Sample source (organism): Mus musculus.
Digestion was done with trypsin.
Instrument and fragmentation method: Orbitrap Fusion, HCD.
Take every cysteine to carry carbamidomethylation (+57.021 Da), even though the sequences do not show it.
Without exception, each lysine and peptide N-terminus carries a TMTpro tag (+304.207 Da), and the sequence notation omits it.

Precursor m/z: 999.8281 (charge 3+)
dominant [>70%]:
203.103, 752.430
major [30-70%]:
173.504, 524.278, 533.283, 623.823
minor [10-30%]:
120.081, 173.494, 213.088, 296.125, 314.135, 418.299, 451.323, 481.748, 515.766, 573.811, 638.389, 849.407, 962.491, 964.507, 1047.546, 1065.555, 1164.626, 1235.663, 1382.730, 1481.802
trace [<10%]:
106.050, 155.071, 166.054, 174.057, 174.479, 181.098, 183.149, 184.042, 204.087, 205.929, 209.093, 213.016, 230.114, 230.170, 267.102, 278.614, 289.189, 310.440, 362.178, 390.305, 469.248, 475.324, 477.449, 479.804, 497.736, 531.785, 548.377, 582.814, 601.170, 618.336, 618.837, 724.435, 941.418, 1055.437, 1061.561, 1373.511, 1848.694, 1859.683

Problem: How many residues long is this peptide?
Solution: Number of residues: 25.

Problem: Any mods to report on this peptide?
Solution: No, none.

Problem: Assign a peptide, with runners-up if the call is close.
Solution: IGYNPDTVAFVPISGWNGDNMLEPS
Match probability: 99%
Other contenders: none close

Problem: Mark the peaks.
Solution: 106.050 = y1, 120.081 = imm F, 203.103 = y2, 213.088 = int(PD), 314.135 = y3-18, 390.305 = a1, 418.299 = b1, 475.324 = b2, 638.389 = b3, 724.435 = a4, 752.430 = b4, 964.507 = b6, 1047.546 = b7-18, 1065.555 = b7, 1164.626 = b8, 1235.663 = b9, 1382.730 = b10, 1481.802 = b11

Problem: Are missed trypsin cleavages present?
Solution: No site was missed.

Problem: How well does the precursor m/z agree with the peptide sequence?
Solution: theoretical_mz=999.8256; error=+2.5 ppm.

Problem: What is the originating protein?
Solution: Elongation factor 1-alpha 1 (Eef1a1, P10126), residues 181 to 205.

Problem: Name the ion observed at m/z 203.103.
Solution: At m/z 203.103: y2, corresponding to the last 2 residues (PS), charge 1+.